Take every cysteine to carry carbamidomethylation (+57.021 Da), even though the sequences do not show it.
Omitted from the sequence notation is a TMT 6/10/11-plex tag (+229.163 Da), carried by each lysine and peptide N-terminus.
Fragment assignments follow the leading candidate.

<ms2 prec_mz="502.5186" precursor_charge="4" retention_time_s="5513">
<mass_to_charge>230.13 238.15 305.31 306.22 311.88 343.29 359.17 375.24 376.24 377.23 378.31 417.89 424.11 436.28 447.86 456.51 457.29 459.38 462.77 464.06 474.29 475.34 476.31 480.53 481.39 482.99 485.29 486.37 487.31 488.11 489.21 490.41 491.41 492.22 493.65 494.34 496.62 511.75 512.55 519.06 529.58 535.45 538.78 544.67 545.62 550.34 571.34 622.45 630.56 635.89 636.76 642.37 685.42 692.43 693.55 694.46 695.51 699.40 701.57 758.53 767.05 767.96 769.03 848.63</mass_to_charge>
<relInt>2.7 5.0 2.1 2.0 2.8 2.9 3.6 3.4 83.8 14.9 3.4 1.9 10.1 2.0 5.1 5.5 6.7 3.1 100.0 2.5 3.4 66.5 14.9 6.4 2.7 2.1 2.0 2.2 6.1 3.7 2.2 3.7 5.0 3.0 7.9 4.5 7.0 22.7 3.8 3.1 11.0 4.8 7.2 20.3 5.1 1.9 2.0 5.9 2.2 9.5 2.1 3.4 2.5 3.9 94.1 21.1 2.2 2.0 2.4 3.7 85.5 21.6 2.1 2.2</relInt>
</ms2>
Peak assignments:
376.24 y_1
377.23 y_1 13C
462.77 b_9+++
475.34 y_2
476.31 y_2 13C
511.75 b_10+++
622.45 y_3
635.89 b_8++
693.55 b_9++
767.05 b_10++
Sequence: EEHMRPFNDFVK
Confidence: 0.90
Lower-ranked matches: LFQEDPEAFLLYHR (0.10)
Molecular formula: C85[13C]8H141N21[15N]2O24S
Calculated monoisotopic mass: 2006.0450 Da
Precursor mass error: +0.2 ppm
Share of listed intensity explained: 66%
Bond coverage: 4 of 11

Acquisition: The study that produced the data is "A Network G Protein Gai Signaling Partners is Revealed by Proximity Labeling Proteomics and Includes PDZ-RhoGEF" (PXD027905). Material from Homo sapiens was analysed. The protease here was trypsin. The fragmentation method was CID, and the measurements were made on Orbitrap Fusion. The fragment scans are low resolution (about ±0.5 m/z).